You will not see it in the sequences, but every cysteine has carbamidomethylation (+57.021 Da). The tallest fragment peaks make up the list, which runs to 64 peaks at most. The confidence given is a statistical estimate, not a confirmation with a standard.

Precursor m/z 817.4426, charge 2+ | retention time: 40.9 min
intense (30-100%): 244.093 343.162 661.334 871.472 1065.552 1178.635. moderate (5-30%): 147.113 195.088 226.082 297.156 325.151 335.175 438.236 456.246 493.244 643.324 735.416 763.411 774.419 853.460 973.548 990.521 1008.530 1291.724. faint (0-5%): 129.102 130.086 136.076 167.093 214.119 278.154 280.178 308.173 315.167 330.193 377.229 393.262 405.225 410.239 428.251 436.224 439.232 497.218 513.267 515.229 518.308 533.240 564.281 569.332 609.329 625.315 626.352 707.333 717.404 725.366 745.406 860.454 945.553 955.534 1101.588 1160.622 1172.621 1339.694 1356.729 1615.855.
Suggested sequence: ENVIIGHPIPAGTGMK
ID confidence: 99%
Mods: none | Chemical formula: C72H120N20O21S | Cleavages seen: 14 of 15 | Residues whose order the peaks leave open: E1-N2
Peak assignments: y1-H2O (129.102) | y1-NH3 (130.086) | y1 (147.113) | internal GH-CO (167.093) | internal GH (195.088) | internal NV (214.119) | b2-H2O (226.082) | b2 (244.093) | y2 (278.154) | internal IGH (308.173) | a3 (315.167) | b3-H2O (325.151) | y3 (335.175) | b3 (343.162) | internal IGHP (405.225) | a4 (428.251) | y4 (436.224) | b4-H2O (438.236) | b4 (456.246) | y5 (493.244) | internal PAGTGM (515.229) | y6 (564.281) | b5 (569.332) | b6-NH3 (609.329) | b6 (626.352) | y7-H2O (643.324) | y7 (661.334) | a7 (735.416) | b7-H2O (745.406) | b7 (763.411) | y8 (774.419) | y9-H2O (853.460) | y9 (871.472) | a9 (945.553) | b9-H2O (955.534) | b9 (973.548) | y10-H2O (990.521) | y10 (1008.530) | y11 (1065.552) | y12-H2O (1160.622) | y12 (1178.635) | y13 (1291.724) | b14-NH3 (1339.694) | b14 (1356.729)

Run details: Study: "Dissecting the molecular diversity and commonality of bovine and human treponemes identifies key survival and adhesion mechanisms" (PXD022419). Conditions of this sample: organism: Treponema phagedenis; material: cell pellet. Proteins were proteolysed with trypsin. The data come from Q Exactive.